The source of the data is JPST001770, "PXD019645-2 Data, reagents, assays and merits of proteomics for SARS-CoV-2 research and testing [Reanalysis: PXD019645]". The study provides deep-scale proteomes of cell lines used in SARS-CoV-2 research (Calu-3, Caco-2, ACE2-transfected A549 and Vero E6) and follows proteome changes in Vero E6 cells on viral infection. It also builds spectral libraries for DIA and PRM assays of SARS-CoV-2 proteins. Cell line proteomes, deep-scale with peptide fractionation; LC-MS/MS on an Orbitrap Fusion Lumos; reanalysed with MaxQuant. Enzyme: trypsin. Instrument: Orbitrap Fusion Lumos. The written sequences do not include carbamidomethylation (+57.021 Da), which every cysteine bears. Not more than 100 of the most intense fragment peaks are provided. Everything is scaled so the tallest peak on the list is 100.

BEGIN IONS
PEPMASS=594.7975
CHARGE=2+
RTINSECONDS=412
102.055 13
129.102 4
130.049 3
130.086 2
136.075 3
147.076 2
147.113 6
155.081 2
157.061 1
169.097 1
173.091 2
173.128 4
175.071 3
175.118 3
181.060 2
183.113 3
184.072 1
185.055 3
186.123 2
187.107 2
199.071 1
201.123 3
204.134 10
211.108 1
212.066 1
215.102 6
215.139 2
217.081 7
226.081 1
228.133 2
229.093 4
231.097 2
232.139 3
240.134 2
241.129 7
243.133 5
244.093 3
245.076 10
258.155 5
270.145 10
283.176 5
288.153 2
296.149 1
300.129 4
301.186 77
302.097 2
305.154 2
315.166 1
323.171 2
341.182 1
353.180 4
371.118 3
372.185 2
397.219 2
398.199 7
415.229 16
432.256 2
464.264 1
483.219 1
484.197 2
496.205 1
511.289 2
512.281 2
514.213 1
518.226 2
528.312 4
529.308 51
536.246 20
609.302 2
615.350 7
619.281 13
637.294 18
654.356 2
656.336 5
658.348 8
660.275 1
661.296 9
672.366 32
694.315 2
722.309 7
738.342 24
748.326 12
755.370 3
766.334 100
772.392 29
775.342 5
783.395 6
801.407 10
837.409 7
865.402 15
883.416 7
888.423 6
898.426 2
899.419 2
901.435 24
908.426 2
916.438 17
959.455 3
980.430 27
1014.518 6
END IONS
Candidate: SSLENEPSLGR (0.99)
Modifications: none
Monoisotopic mass: 1187.5782 Da
Mass error: +1.9 ppm
Matched intensity: 24%
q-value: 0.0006
Observed mass: 1187.580 Da
Residues whose order the peaks leave open: S8-L9
Interpreted peaks:
E immonium	102.055
a2	147.076
b2-H2O	157.061
b2	175.071
y1	175.118
y2	232.139
b3-H2O	270.145
b3	288.153
y4-NH3	415.229
y4	432.256
y5-NH3	512.281
b5-NH3	514.213
y5	529.308
y6	658.348
b6	660.275
y7-NH3	755.370
y7	772.392
y8-H2O	883.416
y8	901.435
y9	1014.518